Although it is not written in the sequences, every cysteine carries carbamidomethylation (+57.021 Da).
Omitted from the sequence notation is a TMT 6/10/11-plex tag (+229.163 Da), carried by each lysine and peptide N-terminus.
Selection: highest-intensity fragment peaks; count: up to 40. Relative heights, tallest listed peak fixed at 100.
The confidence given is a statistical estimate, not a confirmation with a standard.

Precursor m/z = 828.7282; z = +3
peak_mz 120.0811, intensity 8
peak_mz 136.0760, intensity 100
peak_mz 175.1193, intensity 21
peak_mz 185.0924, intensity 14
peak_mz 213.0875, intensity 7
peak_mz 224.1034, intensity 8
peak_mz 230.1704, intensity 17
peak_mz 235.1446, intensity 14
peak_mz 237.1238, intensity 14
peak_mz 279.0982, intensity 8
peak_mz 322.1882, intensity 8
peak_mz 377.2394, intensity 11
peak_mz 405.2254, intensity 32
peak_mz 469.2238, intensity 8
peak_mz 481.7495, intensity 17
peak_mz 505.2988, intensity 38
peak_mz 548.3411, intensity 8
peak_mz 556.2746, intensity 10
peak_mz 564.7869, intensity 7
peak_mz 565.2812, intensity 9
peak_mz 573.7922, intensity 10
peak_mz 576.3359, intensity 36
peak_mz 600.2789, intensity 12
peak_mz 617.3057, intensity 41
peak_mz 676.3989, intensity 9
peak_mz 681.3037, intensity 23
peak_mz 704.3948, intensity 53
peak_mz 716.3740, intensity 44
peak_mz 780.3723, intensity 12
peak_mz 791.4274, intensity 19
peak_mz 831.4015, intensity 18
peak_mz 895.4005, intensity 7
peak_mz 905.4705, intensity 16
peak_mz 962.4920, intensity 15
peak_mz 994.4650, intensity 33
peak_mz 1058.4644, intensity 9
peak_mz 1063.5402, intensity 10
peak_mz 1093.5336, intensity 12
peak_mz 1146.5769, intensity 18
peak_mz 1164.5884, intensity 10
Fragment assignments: 175.1193 = y1 +R, 322.1882 = y2 +F, 469.2238 = y3 +M(+15.99), 681.3037 = y5 +PD, 780.3723 = y6 +V, 895.4005 = y7 +D, 1058.4644 = y8 +Y, 377.2394 = b1 +F, 505.2988 = b2 +Q, 576.3359 = b3 +A, 704.3948 = b4 +Q, 791.4274 = b5 +S, 905.4705 = b6 +N, 962.4920 = b7 +G, 1063.5402 = b8 +T, 1164.5884 = b9 +T, 405.2254 = y3-CH4SO, 617.3057 = y5-CH4SO, 716.3740 = y6-CH4SO, 831.4015 = y7-CH4SO, 994.4650 = y8-CH4SO, 1093.5336 = y9-CH4SO, 1146.5769 = b9-H2O, 548.3411 = a3, 676.3989 = a4, 185.0924 = int(PD-CO), 213.0875 = int(PD), 279.0982 = int(YD), 120.0811 = imm F, 136.0760 = imm Y, 230.1704 = whole tag
Likeliest peptide: FQAQSNGTTYVYDVPDM(+15.99)FR, probability 99%
Modified residues: oxidation on M17; Chemical formula: C108[13C]4H163N26[15N]O35S; Calculated mass: 2483.1630 Da; Bonds covered: 16 of 18; Protein: Acetyl-CoA carboxylase, isoform A (Acc, A1Z784); Order taken from the database: Y10-V11, P15-D16

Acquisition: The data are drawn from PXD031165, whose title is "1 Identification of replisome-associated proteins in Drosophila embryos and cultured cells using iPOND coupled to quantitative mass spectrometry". The sample under study is from Drosophila melanogaster. Conditions of this sample: extract: iPOND streptavidin pull-down of EdU-labelled nascent chromatin; multiplexed conditions: EdU pulse and thymidine chase replicates. The sample was digested using trypsin. Fragmentation was carried out by HCD.